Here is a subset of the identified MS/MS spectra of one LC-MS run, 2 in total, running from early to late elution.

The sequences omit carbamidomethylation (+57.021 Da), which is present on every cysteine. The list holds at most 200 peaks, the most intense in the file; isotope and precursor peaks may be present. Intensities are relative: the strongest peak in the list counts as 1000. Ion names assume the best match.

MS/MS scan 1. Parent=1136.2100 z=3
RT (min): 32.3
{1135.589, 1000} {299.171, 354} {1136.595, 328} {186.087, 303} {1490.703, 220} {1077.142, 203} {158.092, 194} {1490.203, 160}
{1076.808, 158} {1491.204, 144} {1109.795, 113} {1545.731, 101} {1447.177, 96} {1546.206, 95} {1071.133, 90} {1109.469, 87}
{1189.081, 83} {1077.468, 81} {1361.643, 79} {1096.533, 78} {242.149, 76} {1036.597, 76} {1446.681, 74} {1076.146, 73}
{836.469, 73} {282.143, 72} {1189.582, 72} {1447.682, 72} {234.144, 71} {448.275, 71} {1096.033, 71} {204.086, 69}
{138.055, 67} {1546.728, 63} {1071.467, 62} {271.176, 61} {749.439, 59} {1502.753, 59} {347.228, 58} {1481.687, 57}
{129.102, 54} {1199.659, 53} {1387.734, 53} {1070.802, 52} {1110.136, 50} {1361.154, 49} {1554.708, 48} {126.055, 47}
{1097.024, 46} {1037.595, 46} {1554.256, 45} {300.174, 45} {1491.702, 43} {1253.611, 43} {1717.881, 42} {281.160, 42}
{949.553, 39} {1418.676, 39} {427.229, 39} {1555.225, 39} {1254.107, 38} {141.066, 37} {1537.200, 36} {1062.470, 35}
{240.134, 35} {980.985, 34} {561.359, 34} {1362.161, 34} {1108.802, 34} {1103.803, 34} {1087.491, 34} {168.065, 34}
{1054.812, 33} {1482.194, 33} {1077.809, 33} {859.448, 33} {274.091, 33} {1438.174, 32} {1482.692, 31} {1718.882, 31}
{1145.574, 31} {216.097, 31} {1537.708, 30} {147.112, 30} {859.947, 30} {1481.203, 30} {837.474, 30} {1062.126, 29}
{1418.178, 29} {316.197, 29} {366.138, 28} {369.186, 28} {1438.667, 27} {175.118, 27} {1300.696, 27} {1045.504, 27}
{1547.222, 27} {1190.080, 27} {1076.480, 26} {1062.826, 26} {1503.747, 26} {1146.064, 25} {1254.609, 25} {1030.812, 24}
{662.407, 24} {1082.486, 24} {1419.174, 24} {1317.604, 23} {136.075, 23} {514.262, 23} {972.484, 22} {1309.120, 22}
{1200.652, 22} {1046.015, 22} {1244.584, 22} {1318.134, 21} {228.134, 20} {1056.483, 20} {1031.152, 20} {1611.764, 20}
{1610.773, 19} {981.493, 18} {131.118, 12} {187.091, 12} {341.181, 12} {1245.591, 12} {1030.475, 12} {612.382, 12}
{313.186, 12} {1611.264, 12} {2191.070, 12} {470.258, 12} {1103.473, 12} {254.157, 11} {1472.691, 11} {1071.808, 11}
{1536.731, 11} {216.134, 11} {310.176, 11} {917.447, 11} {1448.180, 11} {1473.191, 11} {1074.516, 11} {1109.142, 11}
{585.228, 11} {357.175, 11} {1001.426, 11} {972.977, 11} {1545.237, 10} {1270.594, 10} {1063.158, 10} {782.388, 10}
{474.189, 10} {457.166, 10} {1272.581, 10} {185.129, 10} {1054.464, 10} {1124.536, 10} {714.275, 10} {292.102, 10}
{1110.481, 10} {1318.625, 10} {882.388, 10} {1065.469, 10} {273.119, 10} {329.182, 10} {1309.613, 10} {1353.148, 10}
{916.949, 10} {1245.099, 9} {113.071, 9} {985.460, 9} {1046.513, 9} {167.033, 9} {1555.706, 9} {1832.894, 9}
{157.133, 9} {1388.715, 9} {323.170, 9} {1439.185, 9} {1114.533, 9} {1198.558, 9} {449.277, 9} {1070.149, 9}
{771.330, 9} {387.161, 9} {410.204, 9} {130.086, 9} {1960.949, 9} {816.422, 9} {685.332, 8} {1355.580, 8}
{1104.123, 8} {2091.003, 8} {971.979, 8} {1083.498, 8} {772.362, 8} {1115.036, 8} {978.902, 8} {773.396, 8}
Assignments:
147.112 y1 +K
234.144 y2 +S
347.228 y3 +L
448.275 y4 +T
561.359 y5 +L
662.407 y6 +T
749.439 y7 +S
836.469 y8 +S
949.553 y9 +L
1036.597 y10 +S
1199.659 y11 +Y
1300.696 y12 +T
1387.734 y13 +S
1502.753 y14 +D
1717.881 y16 +SK
859.448 y16++
1832.894 y17 +D
916.949 y17++
1960.949 y18 +Q
980.985 y18++
1045.504 y19++ +E
2191.070 y20 +T
1096.033 y20++
1145.574 y21++ +V
1189.081 y22++ +S
1253.611 y23++ +E
1361.154 y25++ +SQ
1418.178 y26++ +N
1446.681 y27++ +G
1490.203 y28++ +S
1610.773 y30++ +LQ
186.087 b2 +NA
299.171 b3 +L
427.229 b4 +Q
514.262 b5 +S
685.332 b7 +GN
772.362 b8 +S
129.102 y1-H2O
130.086 y1-NH3
216.134 y2-H2O
971.979 y18-H2O++
972.484 y18-NH3++
1244.584 y23-H2O++
1309.120 y24-NH3++
1438.174 y27-NH3++
1481.203 y28-H2O++
1545.237 y29-H2O++
1545.731 y29-NH3++
281.160 b3-H2O
282.143 b3-NH3
410.204 b4-NH3
1001.426 b19-NH3++
158.092 a2
271.176 a3
157.133 AL-CO internal
185.129 AL internal
216.097 QS internal
242.149 LQ internal
273.119 QSG internal
313.186 ALQ internal
329.182 LQS internal
387.161 QSGN internal
136.075 imm. Y
187.091 b2 M+1
300.174 b3 M+1
449.277 y4 M+1
837.474 y8 M+1
859.947 y16++ M+1
917.447 y17++ M+1
972.977 y18-NH3++ M+1
981.493 y18++ M+1
1037.595 y10 M+1
1046.015 y19++ M+1
1046.513 y19++ M+2
1096.533 y20++ M+1
1189.582 y22++ M+1
1190.080 y22++ M+2
1200.652 y11 M+1
1254.107 y23++ M+1
1254.609 y23++ M+2
1309.613 y24-NH3++ M+1
1418.676 y26++ M+1
1419.174 y26++ M+2
1438.667 y27-NH3++ M+1
1447.177 y27++ M+1
1447.682 y27++ M+2
1448.180 y27++ M+3
1490.703 y28++ M+1
1491.204 y28++ M+2
1491.702 y28++ M+3
1503.747 y14 M+1
1611.264 y30++ M+1
1611.764 y30++ M+2
1718.882 y16 M+1
What it could be:
* NALQSGNSQESVTEQDSKDSTYSLSSTLTLSK isolated at M+1 | high
Monoisotopic mass: 3404.6067 Da

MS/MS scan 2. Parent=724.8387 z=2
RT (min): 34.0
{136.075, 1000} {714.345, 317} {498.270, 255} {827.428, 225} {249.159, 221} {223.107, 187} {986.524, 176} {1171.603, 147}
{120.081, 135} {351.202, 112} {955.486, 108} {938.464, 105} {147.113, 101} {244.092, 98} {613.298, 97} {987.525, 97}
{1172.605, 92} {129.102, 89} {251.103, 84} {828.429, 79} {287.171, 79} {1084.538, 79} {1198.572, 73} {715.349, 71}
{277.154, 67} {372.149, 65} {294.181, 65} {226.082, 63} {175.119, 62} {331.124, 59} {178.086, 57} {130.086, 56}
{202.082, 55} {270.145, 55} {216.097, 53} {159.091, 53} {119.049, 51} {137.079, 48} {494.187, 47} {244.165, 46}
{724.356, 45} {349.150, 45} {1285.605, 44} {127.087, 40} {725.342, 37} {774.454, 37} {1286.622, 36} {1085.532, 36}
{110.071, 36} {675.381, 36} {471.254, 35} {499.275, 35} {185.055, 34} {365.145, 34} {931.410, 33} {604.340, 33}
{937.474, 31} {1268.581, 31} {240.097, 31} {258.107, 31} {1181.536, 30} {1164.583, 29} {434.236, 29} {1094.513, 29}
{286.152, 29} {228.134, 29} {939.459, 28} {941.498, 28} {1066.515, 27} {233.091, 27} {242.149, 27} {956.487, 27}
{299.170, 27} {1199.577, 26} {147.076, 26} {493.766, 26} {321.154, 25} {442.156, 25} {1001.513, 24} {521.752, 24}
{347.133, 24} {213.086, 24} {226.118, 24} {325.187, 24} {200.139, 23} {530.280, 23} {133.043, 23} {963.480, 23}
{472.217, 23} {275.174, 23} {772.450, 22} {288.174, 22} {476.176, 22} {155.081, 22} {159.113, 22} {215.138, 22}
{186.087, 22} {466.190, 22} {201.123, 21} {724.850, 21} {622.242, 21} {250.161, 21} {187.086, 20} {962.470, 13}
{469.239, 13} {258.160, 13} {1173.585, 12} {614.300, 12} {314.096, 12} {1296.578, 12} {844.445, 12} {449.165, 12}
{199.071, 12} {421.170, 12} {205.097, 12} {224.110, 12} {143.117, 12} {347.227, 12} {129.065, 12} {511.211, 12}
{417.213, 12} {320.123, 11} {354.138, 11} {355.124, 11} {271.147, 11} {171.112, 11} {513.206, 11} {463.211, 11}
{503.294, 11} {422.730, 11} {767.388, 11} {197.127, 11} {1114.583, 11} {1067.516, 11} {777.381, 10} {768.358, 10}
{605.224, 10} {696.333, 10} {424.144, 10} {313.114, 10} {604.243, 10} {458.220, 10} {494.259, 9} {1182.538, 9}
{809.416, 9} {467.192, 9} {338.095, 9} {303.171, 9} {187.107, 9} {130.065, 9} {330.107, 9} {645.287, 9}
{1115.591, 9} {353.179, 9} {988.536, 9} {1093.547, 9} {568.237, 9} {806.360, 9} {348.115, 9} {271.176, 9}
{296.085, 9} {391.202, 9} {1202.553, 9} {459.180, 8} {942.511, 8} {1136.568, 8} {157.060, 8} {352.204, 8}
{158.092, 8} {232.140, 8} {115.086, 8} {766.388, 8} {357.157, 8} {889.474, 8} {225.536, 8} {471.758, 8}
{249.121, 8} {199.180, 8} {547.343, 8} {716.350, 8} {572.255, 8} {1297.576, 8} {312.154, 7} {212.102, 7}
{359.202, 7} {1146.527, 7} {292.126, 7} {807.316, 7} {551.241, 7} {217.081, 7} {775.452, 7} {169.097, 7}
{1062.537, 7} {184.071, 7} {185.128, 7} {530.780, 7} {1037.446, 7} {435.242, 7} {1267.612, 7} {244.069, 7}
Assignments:
147.113 y1 +K
294.181 y2 +F
351.202 y3 +G
498.270 y4 +F
613.298 y5 +D
714.345 y6 +T
827.428 y7 +I
955.486 y8 +Q
1084.538 y9 +E
1198.572 y10 +N
1285.605 y11 +S
251.103 b2 +YS
365.145 b3 +N
494.187 b4 +E
622.242 b5 +Q
129.102 y1-H2O
130.086 y1-NH3
277.154 y2-NH3
696.333 y6-H2O
809.416 y7-H2O
937.474 y8-H2O
938.464 y8-NH3
469.239 y8-H2O++
1066.515 y9-H2O
1181.536 y10-NH3
1268.581 y11-NH3
233.091 b2-H2O
347.133 b3-H2O
348.115 b3-NH3
476.176 b4-H2O
605.224 b5-NH3
223.107 a2
466.190 a4
184.071 SN-H2O internal
197.127 IT-H2O internal
199.071 TD-H2O internal
202.082 SN internal
205.097 FG internal
215.138 IT internal
216.097 NE-CO internal
217.081 TD internal
226.082 NE-H2O internal
240.097 EQ-H2O internal
242.149 QI internal
244.092 NE internal
258.107 EQ internal
313.114 SNE-H2O internal
320.123 DFG internal
331.124 SNE internal
354.138 NEQ-H2O internal
372.149 NEQ internal
421.170 TDFG internal
458.220 QITD internal
459.180 SNEQ internal
467.192 DFGF internal
120.081 imm. F
136.075 imm. Y
137.079 imm. Y M+1
224.110 a2 M+1
352.204 y3 M+1
499.275 y4 M+1
614.300 y5 M+1
715.349 y6 M+1
716.350 y6 M+2
828.429 y7 M+1
939.459 y8-NH3 M+1
956.487 y8 M+1
1067.516 y9-H2O M+1
1085.532 y9 M+1
1182.538 y10-NH3 M+1
1199.577 y10 M+1
What it could be:
* YSNEQITDFGFK | very high
Monoisotopic mass: 1447.6620 Da; Taxon: Homo sapiens

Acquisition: Sample organism: Homo sapiens. Conditions of this sample: material: urine; clinical group: healthy; extract: protein fraction (ultrafiltration retentate, digested); fraction: fraction 3-5; method: LC-MS/MS, Q Exactive. Peptide fragmentation: HCD.